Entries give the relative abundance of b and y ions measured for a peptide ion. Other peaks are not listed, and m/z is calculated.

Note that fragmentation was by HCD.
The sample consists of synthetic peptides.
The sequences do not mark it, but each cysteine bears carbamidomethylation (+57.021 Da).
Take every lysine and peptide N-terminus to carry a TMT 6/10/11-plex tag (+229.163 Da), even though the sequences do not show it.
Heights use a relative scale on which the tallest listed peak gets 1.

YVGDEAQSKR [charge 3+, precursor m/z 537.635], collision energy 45
175.119 : 0.80 <y1>; 266.692 : 0.07 <y2++>; 310.208 : 0.06 <y3++>; 374.237 : 0.06 <y4++>; 393.234 : 0.85 <b1>;
409.756 : 0.45 <y5++>; 474.277 : 0.70 <y6++>; 492.302 : 0.29 <b2>; 531.791 : 0.04 <y7++>; 532.377 : 0.03 <y2>;
549.323 : 0.22 <b3>; 560.301 : 0.13 <y8++>; 609.836 : 0.26 <y9++>; 619.409 : 0.05 <y3>; 664.350 : 1.00 <b4>;
747.467 : 0.02 <y4>; 793.393 : 0.44 <b5>; 864.430 : 0.09 <b6>; 947.547 : 0.07 <y6>; 992.489 : 0.05 <b7>;
1079.521 : 0.02 <b8>; 1119.596 : 0.11 <y8>; 1218.664 : 0.05 <y9>

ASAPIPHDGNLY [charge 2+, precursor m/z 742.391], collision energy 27
182.081 : 0.01 <y1>; 295.165 : 0.02 <y2>; 301.207 : 0.03 <b1>; 388.239 : 0.03 <b2>; 452.266 : 0.07 <b7++>;
459.276 : 0.14 <b3>; 509.780 : 0.14 <b8++>; 538.290 : 0.10 <b9++>; 556.329 : 0.08 <b4>; 595.312 : 0.63 <b10++>;
651.854 : 0.62 <b11++>; 669.413 : 1.00 <b5>; 718.315 : 0.05 <y6>; 766.466 : 0.03 <b6>; 815.368 : 0.52 <y7>;
903.525 : 0.09 <b7>; 1025.505 : 0.03 <y9>; 1183.574 : 0.02 <y11>; 1189.616 : 0.02 <b10>

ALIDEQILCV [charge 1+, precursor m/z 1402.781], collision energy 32
278.117 : 0.03 <y2>; 301.207 : 0.21 <b1>; 414.291 : 0.33 <b2>; 527.375 : 0.31 <b3>; 642.402 : 0.65 <b4>;
771.445 : 0.41 <b5>; 899.504 : 1.00 <b6>; 1012.588 : 0.62 <b7>; 1125.672 : 0.27 <b8>; 1285.702 : 0.09 <b9>

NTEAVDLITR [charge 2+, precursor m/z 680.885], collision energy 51
175.119 : 1.00 <y1>; 276.167 : 0.22 <y2>; 344.213 : 0.53 <b1>; 389.251 : 0.08 <y3>; 445.261 : 0.34 <b2>;
502.335 : 0.44 <y4>; 574.303 : 0.98 <b3>; 645.341 : 0.67 <b4>; 716.430 : 0.07 <y6>; 744.409 : 0.14 <b5>;
787.467 : 0.08 <y7>; 859.436 : 0.45 <b6>

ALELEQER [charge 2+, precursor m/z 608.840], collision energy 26
175.119 : 0.91 <y1>; 301.207 : 0.39 <b1>; 414.291 : 0.26 <b2>; 432.220 : 0.69 <y3>; 543.334 : 0.64 <b3>;
561.263 : 0.06 <y4>; 656.418 : 0.43 <b4>; 674.347 : 0.45 <y5>; 785.461 : 1.00 <b5>; 803.389 : 0.20 <y6>;
913.519 : 0.31 <b6>; 916.473 : 0.32 <y7>; 1042.562 : 0.93 <b7>

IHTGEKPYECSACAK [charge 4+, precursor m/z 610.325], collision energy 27
224.160 : 0.02 <y2++>; 240.660 : 0.03 <b2++>; 291.184 : 0.03 <b3++>; 304.175 : 0.35 <y3++>; 319.695 : 0.02 <b4++>;
339.694 : 0.06 <y4++>; 343.254 : 0.02 <b1>; 375.566 : 0.08 <b6+++>; 376.276 : 0.48 <y1>; 384.216 : 0.05 <b5++>;
447.313 : 0.76 <y2>; 462.271 : 0.07 <b8+++>; 463.225 : 0.05 <y6++>; 480.313 : 0.08 <b2>; 505.285 : 0.30 <b9+++>;
558.629 : 0.43 <b10+++>; 562.845 : 0.59 <b6++>; 587.640 : 0.35 <b11+++>; 607.344 : 1.00 <y3>; 611.319 : 0.44 <b12+++>;
657.805 : 0.08 <y9++>; 664.662 : 0.19 <b13+++>; 678.381 : 0.25 <y4>; 688.341 : 0.05 <b14+++>; 692.903 : 0.10 <b8++>;
757.424 : 0.28 <b9++>; 765.413 : 0.14 <y5>; 767.425 : 0.02 <b5>; 836.434 : 0.04 <y10++>; 837.440 : 0.13 <b10++>;
880.956 : 0.14 <b11++>; 916.474 : 0.33 <b12++>; 925.443 : 0.04 <y6>; 929.466 : 0.03 <y12++>

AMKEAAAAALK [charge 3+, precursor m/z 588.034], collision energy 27
376.276 : 0.46 <y1>; 395.257 : 0.11 <b3++>; 459.778 : 0.43 <b4++>; 489.360 : 0.42 <y2>; 495.296 : 0.41 <b5++>;
530.815 : 0.82 <b6++>; 560.397 : 0.49 <y3>; 566.333 : 0.88 <b7++>; 601.852 : 1.00 <b8++>; 631.434 : 0.55 <y4>;
637.371 : 0.64 <b9++>; 693.913 : 0.49 <b10++>; 702.471 : 0.38 <y5>; 731.447 : 0.10 <y10++>; 773.508 : 0.19 <y6>;
844.545 : 0.16 <y7>

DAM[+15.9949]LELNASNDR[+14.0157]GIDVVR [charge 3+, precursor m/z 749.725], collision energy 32
175.119 : 0.62 <y1>; 274.187 : 0.05 <y2>; 345.197 : 0.20 <b1>; 373.256 : 1.00 <y3>; 414.756 : 0.82 <y7++>;
416.234 : 0.11 <b2>; 472.270 : 0.06 <y8++>; 488.283 : 0.06 <y4>; 529.291 : 0.03 <y9++>; 563.270 : 0.11 <b3>;
601.367 : 0.03 <y5>; 608.326 : 0.05 <y11++>; 658.388 : 0.17 <y6>; 665.347 : 0.04 <y12++>; 676.354 : 0.11 <b4>;
721.889 : 0.31 <y13++>; 786.410 : 0.11 <y14++>; 795.393 : 0.03 <b12++>; 805.396 : 0.19 <b5>; 828.505 : 0.03 <y7>;
842.952 : 0.08 <y15++>; 916.470 : 0.03 <y16++>; 918.480 : 0.07 <b6>; 937.959 : 0.58 <b15++>; 951.989 : 0.08 <y17++>;
987.494 : 0.10 <b16++>; 1037.028 : 0.17 <b17++>; 1419.662 : 0.05 <b11>

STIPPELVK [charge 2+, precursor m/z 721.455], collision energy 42
317.202 : 0.28 <b1>; 376.276 : 0.42 <y1>; 407.765 : 0.04 <y5++>; 418.250 : 1.00 <b2>; 456.292 : 0.09 <y6++>;
475.344 : 0.20 <y2>; 531.334 : 0.39 <b3>; 588.428 : 0.17 <y3>; 628.387 : 0.02 <b4>; 717.471 : 0.08 <y4>;
814.524 : 0.22 <y5>; 854.482 : 0.03 <b6>; 911.576 : 0.44 <y6>; 967.566 : 0.01 <b7>; 1024.660 : 0.01 <y7>

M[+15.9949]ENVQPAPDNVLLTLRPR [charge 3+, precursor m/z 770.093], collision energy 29
175.119 : 0.10 <y1>; 271.182 : 0.02 <y4++>; 272.172 : 0.20 <y2>; 321.706 : 0.03 <y5++>; 377.206 : 0.06 <b1>;
378.248 : 0.03 <y6++>; 428.273 : 0.04 <y3>; 434.790 : 0.13 <y7++>; 484.324 : 0.04 <y8++>; 506.248 : 0.05 <b2>;
541.357 : 1.00 <y4>; 620.291 : 0.24 <b3>; 642.405 : 0.17 <y5>; 647.385 : 0.58 <y11++>; 682.904 : 0.05 <y12++>;
719.360 : 0.34 <b4>; 731.430 : 0.52 <y13++>; 755.489 : 0.24 <y6>; 795.460 : 0.07 <y14++>; 844.994 : 0.06 <y15++>;
847.418 : 0.73 <b5>; 868.573 : 0.28 <y7>; 902.015 : 0.15 <y16++>; 966.537 : 0.19 <y17++>; 967.641 : 0.02 <y8>;
1015.508 : 0.38 <b7>; 1019.054 : 0.05 <b16++>; 1067.580 : 0.03 <b17++>; 1081.684 : 0.15 <y9>; 1196.711 : 0.04 <y10>;
1227.588 : 0.11 <b9>; 1293.764 : 0.46 <y11>; 1364.801 : 0.04 <y12>; 1461.854 : 0.17 <y13>

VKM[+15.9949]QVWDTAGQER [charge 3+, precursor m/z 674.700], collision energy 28
175.119 : 0.50 <y1>; 481.299 : 0.33 <b4++>; 530.833 : 0.67 <b5++>; 623.873 : 0.17 <b6++>; 661.326 : 1.00 <y6>;
681.386 : 1.00 <b7++>; 776.353 : 0.33 <y7>; 962.433 : 0.33 <y8>

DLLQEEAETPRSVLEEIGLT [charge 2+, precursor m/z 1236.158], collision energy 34
233.150 : 0.01 <y2>; 345.197 : 0.69 <b1>; 403.255 : 0.02 <y4>; 458.281 : 0.52 <b2>; 571.365 : 0.55 <b3>;
699.424 : 0.36 <b4>; 756.399 : 0.10 <b11++>; 799.915 : 0.04 <b12++>; 828.466 : 0.27 <b5>; 849.449 : 0.07 <b13++>;
905.991 : 0.09 <b14++>; 957.509 : 0.32 <b6>; 970.512 : 0.33 <b15++>; 1028.546 : 0.15 <b7>; 1035.034 : 1.00 <b16++>;
1091.576 : 0.50 <b17++>; 1120.086 : 0.87 <b18++>; 1157.589 : 0.30 <b8>; 1176.628 : 0.58 <b19++>; 1213.679 : 0.25 <y11>;
1258.636 : 0.26 <b9>; 1314.726 : 0.16 <y12>; 1443.769 : 0.06 <y13>; 1514.806 : 0.16 <y14>; 1643.849 : 0.10 <y15>;
1697.891 : 0.02 <b13>; 1772.891 : 0.08 <y16>; 1900.950 : 0.06 <y17>

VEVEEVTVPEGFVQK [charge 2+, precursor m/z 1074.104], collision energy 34
329.239 : 0.16 <b1>; 376.276 : 0.20 <y1>; 458.281 : 0.27 <b2>; 504.334 : 0.20 <y2>; 557.350 : 0.17 <b3>;
603.403 : 0.10 <y3>; 686.392 : 0.19 <b4>; 750.471 : 0.04 <y4>; 807.493 : 0.15 <y5>; 815.435 : 0.35 <b5>;
914.503 : 0.32 <b6>; 936.535 : 0.02 <y6>; 1015.551 : 0.34 <b7>; 1033.588 : 1.00 <y7>; 1114.619 : 0.26 <b8>;
1132.656 : 0.11 <y8>; 1233.704 : 0.20 <y9>; 1332.772 : 0.06 <y10>; 1340.715 : 0.02 <b10>; 1461.815 : 0.04 <y11>;
1590.858 : 0.03 <y12>; 1689.926 : 0.02 <y13>

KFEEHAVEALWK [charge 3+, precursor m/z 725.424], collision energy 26
376.276 : 0.32 <y1>; 432.273 : 0.07 <b3++>; 496.794 : 0.17 <b4++>; 562.355 : 0.69 <y2>; 565.324 : 0.57 <b5++>;
591.845 : 0.09 <y8++>; 600.843 : 0.97 <b6++>; 650.377 : 0.75 <b7++>; 656.367 : 0.04 <y9++>; 675.439 : 0.34 <y3>;
714.898 : 0.81 <b8++>; 734.497 : 0.01 <b2>; 746.476 : 0.35 <y4>; 750.417 : 1.00 <b9++>; 806.959 : 0.75 <b10++>;
863.539 : 0.07 <b3>; 875.519 : 0.45 <y5>; 899.998 : 0.13 <b11++>; 974.587 : 0.31 <y6>; 992.582 : 0.07 <b4>;
1045.624 : 0.14 <y7>; 1129.641 : 0.01 <b5>; 1182.683 : 0.03 <y8>; 1311.726 : 0.02 <y9>